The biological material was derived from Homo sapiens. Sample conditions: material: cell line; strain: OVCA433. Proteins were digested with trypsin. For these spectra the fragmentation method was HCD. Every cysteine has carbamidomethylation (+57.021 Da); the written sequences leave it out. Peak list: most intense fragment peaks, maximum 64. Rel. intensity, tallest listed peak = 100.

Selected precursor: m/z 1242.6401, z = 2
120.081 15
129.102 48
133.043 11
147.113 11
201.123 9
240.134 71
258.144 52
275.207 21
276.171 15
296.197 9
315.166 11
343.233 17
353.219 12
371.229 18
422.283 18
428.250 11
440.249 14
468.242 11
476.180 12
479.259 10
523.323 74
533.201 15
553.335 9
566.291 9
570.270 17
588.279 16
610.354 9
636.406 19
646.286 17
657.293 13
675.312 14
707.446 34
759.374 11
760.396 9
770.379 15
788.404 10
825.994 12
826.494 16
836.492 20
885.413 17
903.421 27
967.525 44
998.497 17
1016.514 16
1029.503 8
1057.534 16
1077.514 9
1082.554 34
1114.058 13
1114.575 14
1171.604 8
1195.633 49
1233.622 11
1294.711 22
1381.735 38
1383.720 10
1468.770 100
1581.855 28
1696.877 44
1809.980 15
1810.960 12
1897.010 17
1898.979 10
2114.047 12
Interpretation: GSLLGCSIDISSVLDMEAITFKK [high]
Modifications: only the fixed ones
Formula: C108H182N26O36S2
Theoretical neutral mass: 2483.2651 Da
Explained intensity: 82%
Cleavages seen: 19 of 22
Protein match: Calpain-1 catalytic subunit (CAPN1, P07384)
Species: Homo sapiens
Precursor neutral mass: 2483.266 Da
Order taken from the database: G1-L3, T20-F21
Peak labels: {"F immonium": 120.08, "y1-18": 129.10, "C(cam) immonium": 133.04, "y1": 147.11, "internal SL": 201.12, "b3-18": 240.13, "b3": 258.14, "y2": 275.21, "internal FK": 276.17, "a4": 343.23, "b4-18": 353.22, "b4": 371.23, "b5": 428.25, "internal CSID": 476.18, "y4": 523.32, "b6-18": 570.27, "b6": 588.28, "y5": 636.41, "b7-18": 657.29, "b7": 675.31, "y6": 707.45, "a8": 760.40, "b8-18": 770.38, "b8": 788.40, "y7": 836.49, "b9-18": 885.41, "b9": 903.42, "y8": 967.53, "b10-18": 998.50, "b10": 1016.51, "y19^2": 1057.53, "y9": 1082.55, "y20^2": 1114.06, "y10": 1195.63, "precursor-18^2": 1233.62, "y11": 1294.71, "y12": 1381.74, "y13": 1468.77, "y14": 1581.86, "y15": 1696.88, "y16": 1809.98, "y17": 1897.01, "y19": 2114.05}